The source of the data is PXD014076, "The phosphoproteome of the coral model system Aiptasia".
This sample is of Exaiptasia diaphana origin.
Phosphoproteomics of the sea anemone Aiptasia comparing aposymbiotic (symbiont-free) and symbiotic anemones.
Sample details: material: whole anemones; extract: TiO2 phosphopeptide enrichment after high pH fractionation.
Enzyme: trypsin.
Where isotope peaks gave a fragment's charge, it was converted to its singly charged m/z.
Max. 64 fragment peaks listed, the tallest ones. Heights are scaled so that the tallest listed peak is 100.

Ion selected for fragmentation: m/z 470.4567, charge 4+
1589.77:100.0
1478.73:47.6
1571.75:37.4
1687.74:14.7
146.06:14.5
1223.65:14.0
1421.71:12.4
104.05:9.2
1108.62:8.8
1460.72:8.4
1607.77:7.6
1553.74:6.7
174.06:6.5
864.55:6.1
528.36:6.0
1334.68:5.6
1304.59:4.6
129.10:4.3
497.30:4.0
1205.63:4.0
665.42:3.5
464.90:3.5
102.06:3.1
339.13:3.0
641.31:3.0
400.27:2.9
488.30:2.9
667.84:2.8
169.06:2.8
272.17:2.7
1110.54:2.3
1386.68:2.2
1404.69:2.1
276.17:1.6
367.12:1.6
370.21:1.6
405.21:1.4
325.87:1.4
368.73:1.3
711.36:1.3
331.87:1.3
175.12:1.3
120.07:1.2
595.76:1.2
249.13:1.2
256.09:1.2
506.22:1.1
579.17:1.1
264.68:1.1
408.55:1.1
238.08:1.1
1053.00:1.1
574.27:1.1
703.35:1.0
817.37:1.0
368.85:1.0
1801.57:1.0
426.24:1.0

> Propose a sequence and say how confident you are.
[Acetyl]-MEGS[Phospho]EDDEKAHKKPR (very strong, 99%)

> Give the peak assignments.
imm. E 102.06, imm. M 104.05, a1 146.06, b1 174.06, y1 175.12, y4²⁺ 264.68, y2 272.17, y8³⁺ 331.87, y6²⁺ 368.73, y9³⁺ 370.21, y3 400.27, y10³⁺ 408.55, y8-H2O²⁺ 488.30, y8²⁺ 497.30, y4 528.36, y5 665.42, y11-H2O²⁺ 667.84, y12-H3PO4²⁺ 711.36, y7 864.55, y9 1108.62, y10-H2O 1205.63, y10 1223.65, y11-H2O 1334.68, y12-H3PO4 1421.71, y13-H3PO4 1478.73, y14-H3PO4 1607.77, y14-H2O 1687.74

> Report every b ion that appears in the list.
b1.